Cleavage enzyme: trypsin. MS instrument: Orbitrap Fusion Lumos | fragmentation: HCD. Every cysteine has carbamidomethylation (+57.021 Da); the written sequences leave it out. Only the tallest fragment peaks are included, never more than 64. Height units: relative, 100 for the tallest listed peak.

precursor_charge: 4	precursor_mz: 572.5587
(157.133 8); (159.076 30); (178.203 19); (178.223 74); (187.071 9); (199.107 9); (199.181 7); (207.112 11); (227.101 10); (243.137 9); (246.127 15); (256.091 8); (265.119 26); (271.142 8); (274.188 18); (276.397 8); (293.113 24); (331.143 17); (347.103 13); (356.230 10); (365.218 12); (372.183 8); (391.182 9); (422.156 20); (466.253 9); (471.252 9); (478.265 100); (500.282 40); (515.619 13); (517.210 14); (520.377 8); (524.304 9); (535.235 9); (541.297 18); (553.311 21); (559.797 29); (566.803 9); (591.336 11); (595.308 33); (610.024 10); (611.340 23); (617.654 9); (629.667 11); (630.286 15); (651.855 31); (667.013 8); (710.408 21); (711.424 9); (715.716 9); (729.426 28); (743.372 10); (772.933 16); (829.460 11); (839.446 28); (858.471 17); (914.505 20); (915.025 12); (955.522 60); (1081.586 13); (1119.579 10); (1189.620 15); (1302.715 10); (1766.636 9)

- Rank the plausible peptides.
  DACLGIIK[GG]LAYPETKPEVR
Match probability: 0.99
Also possible: none

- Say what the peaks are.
  274.19 = y2, 500.28 = y4, 729.43 = y6, 365.22 = y6 2+, 858.47 = y7, 955.52 = y8, 478.27 = y8 2+, 559.80 = y9 2+, 1189.62 = y10, 595.31 = y10 2+, 1302.72 = y11, 651.86 = y11 2+, 772.93 = y12 2+, 515.62 = y12 3+, 829.46 = y13 2+, 553.31 = y13 3+, 610.02 = y15 3+, 187.07 = b2, 347.10 = b3, 517.21 = b5, 630.29 = b6, 743.37 = b7, 711.42 = y6-H2O, 1081.59 = b9-NH3, 541.30 = b9-NH3 2+, 159.08 = a2, 199.11 = PE-CO internal, 227.10 = PE internal, 331.14 = CLG internal, 356.23 = IK[GG] internal

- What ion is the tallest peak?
  Peak at m/z 478.265, assigned y8 2+: the last 8 residues (PETKPEVR), charge 2+.

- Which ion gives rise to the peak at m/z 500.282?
  m/z 500.282: y4, the last 4 residues (PEVR), charge 1+.